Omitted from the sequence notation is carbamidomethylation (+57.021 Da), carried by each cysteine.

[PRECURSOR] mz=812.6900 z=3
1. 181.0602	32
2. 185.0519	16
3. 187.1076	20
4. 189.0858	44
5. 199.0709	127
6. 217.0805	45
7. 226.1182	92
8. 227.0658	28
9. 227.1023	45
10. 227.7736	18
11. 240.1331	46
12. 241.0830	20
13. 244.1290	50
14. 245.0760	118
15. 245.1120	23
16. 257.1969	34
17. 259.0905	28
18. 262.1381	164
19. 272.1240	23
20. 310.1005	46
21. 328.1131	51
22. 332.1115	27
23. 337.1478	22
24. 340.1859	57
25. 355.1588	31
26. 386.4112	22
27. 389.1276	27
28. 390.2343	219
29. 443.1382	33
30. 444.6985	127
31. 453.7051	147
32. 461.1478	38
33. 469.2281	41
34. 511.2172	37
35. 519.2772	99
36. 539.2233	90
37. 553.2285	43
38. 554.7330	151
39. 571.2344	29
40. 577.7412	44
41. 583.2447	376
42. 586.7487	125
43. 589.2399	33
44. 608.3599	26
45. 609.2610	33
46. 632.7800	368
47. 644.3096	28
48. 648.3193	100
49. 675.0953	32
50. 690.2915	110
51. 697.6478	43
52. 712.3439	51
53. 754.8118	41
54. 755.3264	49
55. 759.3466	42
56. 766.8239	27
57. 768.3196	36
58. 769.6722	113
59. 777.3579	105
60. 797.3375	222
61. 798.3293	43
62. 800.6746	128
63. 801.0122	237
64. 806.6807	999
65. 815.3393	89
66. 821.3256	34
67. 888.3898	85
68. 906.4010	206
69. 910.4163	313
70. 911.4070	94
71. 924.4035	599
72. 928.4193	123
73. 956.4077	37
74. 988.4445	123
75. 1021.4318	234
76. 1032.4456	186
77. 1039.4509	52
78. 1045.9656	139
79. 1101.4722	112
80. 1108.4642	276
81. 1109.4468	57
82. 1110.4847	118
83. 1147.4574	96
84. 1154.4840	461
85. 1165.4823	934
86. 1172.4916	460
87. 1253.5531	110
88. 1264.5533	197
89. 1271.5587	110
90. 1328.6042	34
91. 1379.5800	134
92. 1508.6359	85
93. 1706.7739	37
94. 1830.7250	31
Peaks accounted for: y2 at 262.1381; y3 at 390.2343; y4 at 519.2772; y5 at 648.3193; y6 at 777.3579; y7 at 906.4010; y7^2 at 453.7051; y8 at 1021.4318; y8^2 at 511.2172; y9 at 1108.4642; y9^2 at 554.7330; y10 at 1165.4823; y10^2 at 583.2447; y11 at 1264.5533; y11^2 at 632.7800; y12 at 1379.5800; y12^2 at 690.2915; y13 at 1508.6359; y13^2 at 754.8118; y16^2 at 924.4035; y17^2 at 988.4445; y18^2 at 1045.9656; y18^3 at 697.6478; y19^2 at 1110.4847; y20^3 at 769.6722; b2 at 217.0805; b4 at 461.1478; b5 at 589.2399; b7 at 815.3393; b8 at 928.4193; b10 at 1172.4916; b10^2 at 586.7487; b11 at 1271.5587; y2-18 at 244.1290; y2-17 at 245.1120; y3-17^2 at 187.1076; y6-18 at 759.3466; y7-18 at 888.3898; y7-18^2 at 444.6985; y10-18 at 1147.4574; y19-18^2 at 1101.4722; b2-18 at 199.0709; b3-18 at 328.1131; b4-18 at 443.1382; b5-18 at 571.2344; b7-18 at 797.3375; b8-18 at 910.4163; b8-17 at 911.4070; b9-18 at 1039.4509; b10-18 at 1154.4840; b10-18^2 at 577.7412; b11-18 at 1253.5531; a2 at 189.0858; precursor-18^3 at 806.6807; int(ED-18) at 227.0658; int(PE) at 227.1023; int(EE-18) at 241.0830; int(ED) at 245.0760; int(KK) at 257.1969; int(EE) at 259.0905; int(DVG) at 272.1240; int(PEI) at 340.1859; int(GSDE) at 389.1276; int(PEIE) at 469.2281
Top candidate: ESEDKPEIEDVGSDEEEEKKD (very strong)
Precursor error: +5.5 ppm; Backbone bonds with an ion: 18 of 20; Taxon: Homo sapiens; Neutral mass: 2435.048 Da; Order not shown by the fragments: P6-E7, K20-D21

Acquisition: Sample origin: Homo sapiens. The sample: material: exosomes (extracellular vesicles) from AML blasts; clinical group: acute myeloid leukemia; method: LC-MS/MS, Q Exactive. Precursor fragmentation: HCD.